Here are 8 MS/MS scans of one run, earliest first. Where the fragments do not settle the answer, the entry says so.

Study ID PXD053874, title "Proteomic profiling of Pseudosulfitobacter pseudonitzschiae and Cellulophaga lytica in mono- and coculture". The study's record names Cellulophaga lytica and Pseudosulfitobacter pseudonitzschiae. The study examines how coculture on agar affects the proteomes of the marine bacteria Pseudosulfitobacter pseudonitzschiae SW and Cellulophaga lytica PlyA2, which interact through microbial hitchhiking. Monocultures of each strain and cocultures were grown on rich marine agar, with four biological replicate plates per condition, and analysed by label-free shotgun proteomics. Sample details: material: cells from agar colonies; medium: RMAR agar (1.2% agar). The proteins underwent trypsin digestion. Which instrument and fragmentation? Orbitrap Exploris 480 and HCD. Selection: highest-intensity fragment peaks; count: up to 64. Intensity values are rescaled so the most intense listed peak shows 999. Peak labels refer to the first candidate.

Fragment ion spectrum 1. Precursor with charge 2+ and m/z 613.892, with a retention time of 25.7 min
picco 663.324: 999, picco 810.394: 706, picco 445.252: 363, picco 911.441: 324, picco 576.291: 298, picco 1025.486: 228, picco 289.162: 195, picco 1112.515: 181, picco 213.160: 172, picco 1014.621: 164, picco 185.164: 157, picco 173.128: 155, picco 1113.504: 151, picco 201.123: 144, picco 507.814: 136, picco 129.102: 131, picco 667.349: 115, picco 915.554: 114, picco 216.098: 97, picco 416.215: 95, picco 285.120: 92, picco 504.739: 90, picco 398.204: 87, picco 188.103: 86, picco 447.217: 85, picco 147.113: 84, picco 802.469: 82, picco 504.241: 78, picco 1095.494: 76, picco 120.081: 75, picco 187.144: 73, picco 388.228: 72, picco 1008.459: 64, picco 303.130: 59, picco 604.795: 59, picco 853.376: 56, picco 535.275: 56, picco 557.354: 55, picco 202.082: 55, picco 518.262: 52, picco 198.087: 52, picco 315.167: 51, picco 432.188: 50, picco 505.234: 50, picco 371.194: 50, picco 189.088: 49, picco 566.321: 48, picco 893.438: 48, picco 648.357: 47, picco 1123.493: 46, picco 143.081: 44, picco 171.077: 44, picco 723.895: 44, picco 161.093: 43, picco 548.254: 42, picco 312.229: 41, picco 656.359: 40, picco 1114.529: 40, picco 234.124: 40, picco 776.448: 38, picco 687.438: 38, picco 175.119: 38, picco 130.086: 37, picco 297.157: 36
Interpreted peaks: 147.113: y1 | 687.438: y6 | 802.469: y7 | 915.554: y8 | 1014.621: y9 | 507.814: y9^2+ | 557.354: y10^2+ | 213.160: b2 | 312.229: b3 | 129.102: y1-H2O | 130.086: y1-NH3 | 185.164: a2
Best hit: IVVLDKGELIK
Confidence in the match: strong, 90%
Matched intensity: 16%
Neutral mass: 1225.769 Da

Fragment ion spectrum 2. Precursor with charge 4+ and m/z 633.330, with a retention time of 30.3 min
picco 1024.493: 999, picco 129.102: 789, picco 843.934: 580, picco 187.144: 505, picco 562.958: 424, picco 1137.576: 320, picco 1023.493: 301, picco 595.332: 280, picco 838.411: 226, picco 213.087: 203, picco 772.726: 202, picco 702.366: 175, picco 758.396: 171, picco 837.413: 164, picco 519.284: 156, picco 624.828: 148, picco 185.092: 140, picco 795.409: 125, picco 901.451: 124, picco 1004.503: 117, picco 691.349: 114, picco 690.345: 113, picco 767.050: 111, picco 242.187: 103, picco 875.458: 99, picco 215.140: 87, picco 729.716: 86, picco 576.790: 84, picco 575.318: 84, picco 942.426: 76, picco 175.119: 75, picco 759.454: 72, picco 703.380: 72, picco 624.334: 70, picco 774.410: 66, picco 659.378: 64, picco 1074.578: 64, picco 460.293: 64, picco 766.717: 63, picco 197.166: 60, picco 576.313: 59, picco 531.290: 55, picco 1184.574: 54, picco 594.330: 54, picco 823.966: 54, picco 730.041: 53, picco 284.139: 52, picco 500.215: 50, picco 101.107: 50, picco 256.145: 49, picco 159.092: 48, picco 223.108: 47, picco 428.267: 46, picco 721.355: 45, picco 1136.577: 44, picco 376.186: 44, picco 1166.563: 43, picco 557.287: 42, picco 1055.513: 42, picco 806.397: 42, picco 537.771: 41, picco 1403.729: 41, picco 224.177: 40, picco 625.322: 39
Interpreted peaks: 175.119: y1 | 703.380: y6 | 774.410: y7 | 875.458: y8 | 1004.503: y9 | 729.716: y19^3+ | 772.726: y20^3+ | 215.140: b2 | 691.349: b12-NH3^2+ | 187.144: a2 | 101.107: imm. K | 159.092: imm. W
Best hit: TIEAAWDNRDLLKETATQDAIR
Confidence in the match: strong, 90%
Matched intensity: 17%
Neutral mass: 2529.291 Da
Probably mixed in: KIWFDDVVSR, charge 2, m/z 632.84; its peaks: 242.187: b2 | 428.267: b3 | 575.318: y5 | 690.345: y6 | 837.413: y7 | 1023.493: y8 | 1136.577: y9

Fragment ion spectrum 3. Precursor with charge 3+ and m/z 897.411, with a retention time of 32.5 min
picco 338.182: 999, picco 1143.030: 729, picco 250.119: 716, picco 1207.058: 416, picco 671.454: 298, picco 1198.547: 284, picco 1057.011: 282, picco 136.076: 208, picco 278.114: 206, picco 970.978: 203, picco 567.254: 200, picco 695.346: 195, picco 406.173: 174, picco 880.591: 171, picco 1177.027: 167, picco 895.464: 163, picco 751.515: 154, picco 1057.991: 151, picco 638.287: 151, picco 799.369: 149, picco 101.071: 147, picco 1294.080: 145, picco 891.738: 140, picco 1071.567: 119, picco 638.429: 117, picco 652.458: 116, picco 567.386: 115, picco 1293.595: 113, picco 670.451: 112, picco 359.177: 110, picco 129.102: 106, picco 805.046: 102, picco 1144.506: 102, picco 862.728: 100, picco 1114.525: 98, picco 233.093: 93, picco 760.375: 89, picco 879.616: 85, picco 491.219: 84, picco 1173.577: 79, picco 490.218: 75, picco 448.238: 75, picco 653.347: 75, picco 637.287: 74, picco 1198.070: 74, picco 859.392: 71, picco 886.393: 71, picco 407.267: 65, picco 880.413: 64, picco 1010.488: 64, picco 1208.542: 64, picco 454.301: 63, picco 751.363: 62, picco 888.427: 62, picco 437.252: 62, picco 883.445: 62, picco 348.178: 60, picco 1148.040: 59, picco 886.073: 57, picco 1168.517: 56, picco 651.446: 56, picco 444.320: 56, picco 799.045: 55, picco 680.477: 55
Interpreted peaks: 338.182: y2 | 567.254: y5 | 695.346: y6 | 348.178: y6^2+ | 895.464: y8 | 448.238: y8^2+ | 1010.488: y9 | 970.978: y16^2+ | 1057.011: y18^2+ | 1114.525: y19^2+ | 1143.030: y20^2+ | 1207.058: y21^2+ | 805.046: y21^3+ | 859.392: y22^3+ | 278.114: b2 | 406.173: b3 | 1177.027: b21^2+ | 1198.547: y21-NH3^2+ | 1168.517: b21-NH3^2+ | 250.119: a2 | 891.738: p-NH3^3+ | 101.071: imm. Q | 136.076: imm. Y
Best hit: NYQGDGDSTYRLFYDTVKGGDYR
Confidence in the match: strong, 90%
Matched intensity: 59%
Neutral mass: 2689.211 Da

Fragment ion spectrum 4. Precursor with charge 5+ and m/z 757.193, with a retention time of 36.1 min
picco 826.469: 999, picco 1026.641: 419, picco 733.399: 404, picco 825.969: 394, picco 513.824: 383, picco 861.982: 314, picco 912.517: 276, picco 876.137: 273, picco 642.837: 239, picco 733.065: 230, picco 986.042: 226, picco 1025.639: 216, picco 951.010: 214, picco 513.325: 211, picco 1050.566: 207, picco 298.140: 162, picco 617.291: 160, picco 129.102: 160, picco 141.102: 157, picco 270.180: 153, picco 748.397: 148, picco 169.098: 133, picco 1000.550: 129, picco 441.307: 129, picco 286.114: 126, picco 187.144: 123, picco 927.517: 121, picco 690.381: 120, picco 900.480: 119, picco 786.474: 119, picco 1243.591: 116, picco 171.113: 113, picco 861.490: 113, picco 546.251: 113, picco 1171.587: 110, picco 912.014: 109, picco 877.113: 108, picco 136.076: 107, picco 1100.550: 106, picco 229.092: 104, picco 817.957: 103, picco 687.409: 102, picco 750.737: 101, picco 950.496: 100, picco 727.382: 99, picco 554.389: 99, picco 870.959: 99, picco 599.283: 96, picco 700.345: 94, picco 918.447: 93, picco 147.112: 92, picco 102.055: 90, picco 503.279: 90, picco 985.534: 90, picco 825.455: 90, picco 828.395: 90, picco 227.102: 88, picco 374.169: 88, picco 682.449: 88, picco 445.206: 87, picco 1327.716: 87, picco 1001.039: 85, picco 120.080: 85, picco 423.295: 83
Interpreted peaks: 147.112: y1 | 748.397: y7 | 870.959: y16^2+ | 927.517: y17^2+ | 129.102: y1-H2O | 187.144: a2 | 102.055: imm. E | 136.076: imm. Y
Best hit: TISLEEYGITSTDINYQLSPSELHKITLDKGMGK
Confidence in the match: weak, 60%
Other possibilities: other (weak, 40%)
Neutral mass: 3780.929 Da
Probably mixed in: APEFTAPNLNGEPLALKDALGK, charge 3, m/z 756.08; its peaks: 169.098: b2 | 298.140: b3 | 445.206: b4 | 503.279: y5 | 617.291: b6 | 828.395: b8 | 1025.639: y10

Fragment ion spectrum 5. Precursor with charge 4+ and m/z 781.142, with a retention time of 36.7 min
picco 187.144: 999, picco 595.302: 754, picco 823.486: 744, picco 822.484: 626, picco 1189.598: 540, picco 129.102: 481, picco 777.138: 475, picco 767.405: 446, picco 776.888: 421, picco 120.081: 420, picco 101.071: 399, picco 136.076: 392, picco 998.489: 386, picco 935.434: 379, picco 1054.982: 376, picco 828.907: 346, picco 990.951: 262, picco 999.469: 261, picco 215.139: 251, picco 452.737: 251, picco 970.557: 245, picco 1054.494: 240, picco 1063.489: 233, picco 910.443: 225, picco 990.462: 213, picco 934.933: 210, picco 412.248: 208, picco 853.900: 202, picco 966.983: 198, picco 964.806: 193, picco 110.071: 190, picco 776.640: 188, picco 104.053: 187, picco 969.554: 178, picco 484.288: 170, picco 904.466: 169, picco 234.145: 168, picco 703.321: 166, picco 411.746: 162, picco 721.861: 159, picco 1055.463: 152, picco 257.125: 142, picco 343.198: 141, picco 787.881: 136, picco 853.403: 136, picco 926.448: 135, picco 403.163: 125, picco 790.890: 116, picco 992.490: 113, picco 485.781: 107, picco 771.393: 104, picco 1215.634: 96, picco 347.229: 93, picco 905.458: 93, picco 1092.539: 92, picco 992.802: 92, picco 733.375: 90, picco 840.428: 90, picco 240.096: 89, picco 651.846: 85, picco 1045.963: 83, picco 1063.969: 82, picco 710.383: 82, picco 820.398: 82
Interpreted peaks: 710.383: y6 | 767.405: y7 | 904.466: y8 | 452.737: y8^2+ | 1092.539: y10 | 1189.598: y11 | 595.302: y11^2+ | 651.846: y12^2+ | 733.375: y13^2+ | 790.890: y14^2+ | 840.428: y15^2+ | 964.806: y24^3+ | 998.489: y25^3+ | 721.861: b11^2+ | 771.393: b12^2+ | 828.907: b13^2+ | 910.443: b14^2+ | 966.983: b15^2+ | 820.398: b13-NH3^2+ | 776.640: p-H2O^4+ | 776.888: p-NH3^4+ | 403.163: int(C[+71.0371]EV) | 110.071: imm. H | 120.081: imm. F | 136.076: imm. Y | 777.138: p-NH3^4+ isotope
Best hit: KTDEIRPIWC[+71.0371]EVDYLPSTHGSSIFTR
Confidence in the match: strong, 90%
Neutral mass: 3120.539 Da
Probably mixed in: TLQQYMDENGGMFPQLHISK, charge 3, m/z 779.71; its peaks: 215.139: b2 | 234.145: y2 | 343.198: b3 | 347.229: y3 | 484.288: y4 | 822.484: y7 | 969.554: y8

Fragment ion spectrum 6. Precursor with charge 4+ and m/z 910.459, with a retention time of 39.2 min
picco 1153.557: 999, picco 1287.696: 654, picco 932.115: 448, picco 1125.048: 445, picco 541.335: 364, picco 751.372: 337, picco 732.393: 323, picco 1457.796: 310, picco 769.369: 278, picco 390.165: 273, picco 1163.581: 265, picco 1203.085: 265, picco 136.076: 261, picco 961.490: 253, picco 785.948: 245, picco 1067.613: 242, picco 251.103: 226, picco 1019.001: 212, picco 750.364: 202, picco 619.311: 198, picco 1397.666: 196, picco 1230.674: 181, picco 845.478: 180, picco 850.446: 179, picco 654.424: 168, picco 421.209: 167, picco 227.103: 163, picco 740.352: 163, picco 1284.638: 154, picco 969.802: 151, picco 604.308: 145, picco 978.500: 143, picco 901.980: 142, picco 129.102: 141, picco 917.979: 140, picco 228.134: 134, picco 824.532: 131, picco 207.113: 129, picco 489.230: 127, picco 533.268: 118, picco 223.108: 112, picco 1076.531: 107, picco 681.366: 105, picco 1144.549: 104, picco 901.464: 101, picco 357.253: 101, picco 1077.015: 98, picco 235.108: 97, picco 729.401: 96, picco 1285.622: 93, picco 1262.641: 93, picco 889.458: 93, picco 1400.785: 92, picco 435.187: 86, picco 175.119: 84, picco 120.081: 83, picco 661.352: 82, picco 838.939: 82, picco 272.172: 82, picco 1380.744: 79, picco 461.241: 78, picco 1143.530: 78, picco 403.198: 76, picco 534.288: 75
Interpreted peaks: 175.119: y1 | 681.366: y11^2+ | 838.939: y14^2+ | 889.458: y15^2+ | 917.979: y16^2+ | 961.490: y17^2+ | 1019.001: y18^2+ | 1076.531: y19^2+ | 1125.048: y20^2+ | 750.364: y20^3+ | 1153.557: y21^2+ | 769.369: y21^3+ | 1203.085: y22^2+ | 1284.638: y23^2+ | 1397.666: y25^2+ | 932.115: y25^3+ | 969.802: y26^3+ | 235.108: b2 | 435.187: b4 | 619.311: b6 | 732.393: b7 | 845.478: b8 | 1230.674: y10-NH3 | 1144.549: y21-H2O^2+ | 207.113: a2 | 227.103: int(PE) | 228.134: int(NI) | 390.165: int(PEY) | 120.081: imm. F | 136.076: imm. Y
Best hit: AYAEALLLPEYVGPDDSGTSIDNNIADRDKLFR
Confidence in the match: very strong, 99%
Matched intensity: 53%
Neutral mass: 3637.807 Da

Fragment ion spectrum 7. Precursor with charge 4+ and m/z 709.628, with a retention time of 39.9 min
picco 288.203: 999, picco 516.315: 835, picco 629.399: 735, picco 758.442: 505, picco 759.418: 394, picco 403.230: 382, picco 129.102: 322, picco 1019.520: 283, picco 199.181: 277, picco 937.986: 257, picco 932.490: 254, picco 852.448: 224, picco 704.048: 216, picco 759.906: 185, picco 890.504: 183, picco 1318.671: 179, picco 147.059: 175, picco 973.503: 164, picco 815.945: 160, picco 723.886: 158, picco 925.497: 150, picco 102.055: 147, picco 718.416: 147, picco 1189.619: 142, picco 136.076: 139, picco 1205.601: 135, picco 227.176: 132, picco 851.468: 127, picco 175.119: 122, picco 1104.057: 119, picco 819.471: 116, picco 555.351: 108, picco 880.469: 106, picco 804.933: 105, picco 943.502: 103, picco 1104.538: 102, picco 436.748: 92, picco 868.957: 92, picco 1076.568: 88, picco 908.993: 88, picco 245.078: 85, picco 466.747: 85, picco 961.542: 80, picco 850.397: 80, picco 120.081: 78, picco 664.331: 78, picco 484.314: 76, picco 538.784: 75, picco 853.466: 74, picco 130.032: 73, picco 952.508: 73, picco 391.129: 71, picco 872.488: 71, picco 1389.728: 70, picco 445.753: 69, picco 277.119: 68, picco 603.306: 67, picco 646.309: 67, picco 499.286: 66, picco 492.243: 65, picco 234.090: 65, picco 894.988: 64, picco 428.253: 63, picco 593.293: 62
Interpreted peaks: 175.119: y1 | 288.203: y2 | 403.230: y3 | 516.315: y4 | 629.399: y5 | 758.442: y6 | 932.490: y7 | 466.747: y7^2+ | 1019.520: y8 | 1189.619: y10 | 723.886: y12^2+ | 815.945: y14^2+ | 880.469: y15^2+ | 937.986: y16^2+ | 973.503: y17^2+ | 227.176: b2 | 484.314: b4 | 555.351: b5 | 718.416: b6 | 819.471: b7 | 890.504: b8 | 445.753: b8^2+ | 961.542: b9 | 1076.568: b10 | 538.784: b10^2+ | 1205.601: b11 | 603.306: b11^2+ | 1389.728: b13 | 759.418: b14^2+ | 852.448: b16^2+ | 908.993: b17^2+ | 952.508: b18^2+ | 1104.057: b20^2+ | 499.286: y4-NH3 | 872.488: b8-H2O | 436.748: b8-H2O^2+ | 943.502: b18-H2O^2+ | 199.181: a2 | 245.078: int(DE) | 391.129: int(SC[+71.0371]E) | 428.253: int(KEGI) | 492.243: int(KEAY) | 102.055: imm. E | 136.076: imm. Y
Best hit: IIKEAYTAADELAKEGISC[+71.0371]EIIDLR
Confidence in the match: strong, 90%
Neutral mass: 2834.483 Da

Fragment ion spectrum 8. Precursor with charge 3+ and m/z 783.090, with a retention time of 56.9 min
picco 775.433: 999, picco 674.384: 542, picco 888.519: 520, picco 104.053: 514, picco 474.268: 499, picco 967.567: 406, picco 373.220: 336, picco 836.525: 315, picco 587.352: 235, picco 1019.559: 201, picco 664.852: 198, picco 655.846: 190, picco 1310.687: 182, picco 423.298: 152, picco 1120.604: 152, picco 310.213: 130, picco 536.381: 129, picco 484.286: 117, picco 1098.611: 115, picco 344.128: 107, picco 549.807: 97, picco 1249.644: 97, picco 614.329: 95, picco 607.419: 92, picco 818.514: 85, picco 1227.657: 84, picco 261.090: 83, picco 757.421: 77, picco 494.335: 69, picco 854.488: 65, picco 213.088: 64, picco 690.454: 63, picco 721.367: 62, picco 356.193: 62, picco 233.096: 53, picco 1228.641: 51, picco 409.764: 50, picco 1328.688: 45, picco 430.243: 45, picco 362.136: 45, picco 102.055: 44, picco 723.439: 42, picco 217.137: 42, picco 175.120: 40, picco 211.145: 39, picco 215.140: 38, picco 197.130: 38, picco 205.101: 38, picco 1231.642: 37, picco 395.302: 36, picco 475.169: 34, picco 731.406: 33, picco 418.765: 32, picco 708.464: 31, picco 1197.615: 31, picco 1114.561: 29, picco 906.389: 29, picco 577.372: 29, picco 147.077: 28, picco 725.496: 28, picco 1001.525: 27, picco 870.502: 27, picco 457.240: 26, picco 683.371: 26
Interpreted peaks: 175.120: y1 | 373.220: y3 | 474.268: y4 | 587.352: y5 | 674.384: y6 | 775.433: y7 | 888.519: y8 | 1019.559: y9 | 1120.604: y10 | 1249.644: y11 | 211.145: b2 | 310.213: b3 | 423.298: b4 | 536.381: b5 | 607.419: b6 | 708.464: b7 | 836.525: b8 | 967.567: b9 | 1098.611: b10 | 1227.657: b11 | 1328.688: b12 | 356.193: y3-NH3 | 457.240: y4-NH3 | 757.421: y7-H2O | 870.502: y8-H2O | 1231.642: y11-H2O | 690.454: b7-H2O | 818.514: b8-H2O | 1310.687: b12-H2O | 395.302: a4 | 197.130: int(PV) | 205.101: int(TM-CO) | 215.140: int(IT) | 233.096: int(TM) | 261.090: int(ME) | 344.128: int(MET-H2O) | 362.136: int(MET) | 494.335: int(PVIIA) | 102.055: imm. E | 104.053: imm. M
Best hit: IPVIIATQMMETMITSLTPTR
Confidence in the match: strong, 95%
Matched intensity: 82%
Neutral mass: 2346.248 Da